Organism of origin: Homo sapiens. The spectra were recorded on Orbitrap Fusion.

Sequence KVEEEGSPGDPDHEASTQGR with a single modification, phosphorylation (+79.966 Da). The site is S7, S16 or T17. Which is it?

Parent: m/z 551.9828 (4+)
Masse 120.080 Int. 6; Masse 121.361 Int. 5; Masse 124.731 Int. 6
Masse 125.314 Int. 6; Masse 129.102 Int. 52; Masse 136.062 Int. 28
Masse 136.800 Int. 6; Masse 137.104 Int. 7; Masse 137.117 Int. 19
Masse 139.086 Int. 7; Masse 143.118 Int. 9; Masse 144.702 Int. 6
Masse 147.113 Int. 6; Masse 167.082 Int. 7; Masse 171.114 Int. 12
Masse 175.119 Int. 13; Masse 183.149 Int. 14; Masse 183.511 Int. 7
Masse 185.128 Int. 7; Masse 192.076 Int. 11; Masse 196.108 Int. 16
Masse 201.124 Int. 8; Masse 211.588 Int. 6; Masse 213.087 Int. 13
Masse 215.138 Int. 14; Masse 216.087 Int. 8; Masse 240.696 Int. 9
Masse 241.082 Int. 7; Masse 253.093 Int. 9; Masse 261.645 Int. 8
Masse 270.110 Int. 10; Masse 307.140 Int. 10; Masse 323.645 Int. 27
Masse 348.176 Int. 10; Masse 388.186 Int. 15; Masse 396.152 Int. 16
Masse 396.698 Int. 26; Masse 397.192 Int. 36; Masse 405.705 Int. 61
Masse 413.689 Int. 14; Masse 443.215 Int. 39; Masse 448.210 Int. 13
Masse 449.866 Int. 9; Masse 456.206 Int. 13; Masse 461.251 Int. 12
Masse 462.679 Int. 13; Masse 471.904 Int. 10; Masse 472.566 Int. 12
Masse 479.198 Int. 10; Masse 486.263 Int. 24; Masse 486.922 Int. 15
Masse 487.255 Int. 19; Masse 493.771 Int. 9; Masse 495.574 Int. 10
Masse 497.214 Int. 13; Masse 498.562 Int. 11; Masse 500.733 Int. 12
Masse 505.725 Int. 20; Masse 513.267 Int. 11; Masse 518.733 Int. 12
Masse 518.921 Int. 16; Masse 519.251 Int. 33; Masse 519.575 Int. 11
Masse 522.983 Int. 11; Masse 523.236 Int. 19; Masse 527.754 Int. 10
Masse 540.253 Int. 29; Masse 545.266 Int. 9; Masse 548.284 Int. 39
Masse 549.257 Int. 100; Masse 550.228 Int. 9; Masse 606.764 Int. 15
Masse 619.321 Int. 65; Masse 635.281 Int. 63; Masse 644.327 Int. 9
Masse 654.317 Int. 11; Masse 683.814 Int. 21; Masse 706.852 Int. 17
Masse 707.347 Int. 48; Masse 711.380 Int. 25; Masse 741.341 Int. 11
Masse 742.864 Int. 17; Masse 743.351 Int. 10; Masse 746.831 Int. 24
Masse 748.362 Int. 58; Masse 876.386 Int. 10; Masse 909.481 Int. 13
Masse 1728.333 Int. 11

Site: S7. Peptide: KVEEEGS(+79.97)PGDPDHEASTQGR. S7, not S16, is consistent with y10^2+ at 549.257, y6 at 619.321 and y12^2+ at 635.281. The assignment to S7 agrees with y10^2+ at 549.257, y6 at 619.321 and y12^2+ at 635.281, while the assignment to T17 does not.

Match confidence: 0.99
Fragment assignments: y1 at 175.119 | internal PGD at 270.110 | internal ASTQ at 388.186 | y8^2+ at 443.215 | b9-98^2+ at 448.210 | y13^3+ at 456.206 | y4 at 461.251 | internal PDHE at 479.198 | b4 at 486.263 | b9^2+ at 497.214 | y9^2+ at 500.733 | b10-98^2+ at 505.725 | y10-18^2+ at 540.253 | y5 at 548.284 | y10^2+ at 549.257 | internal PDHEA at 550.228 | y11^2+ at 606.764 | y6 at 619.321 | y12^2+ at 635.281 | b6-18 at 654.317 | y13^2+ at 683.814 | b7-98 at 741.341 | y15-98^2+ at 746.831 | y7 at 748.362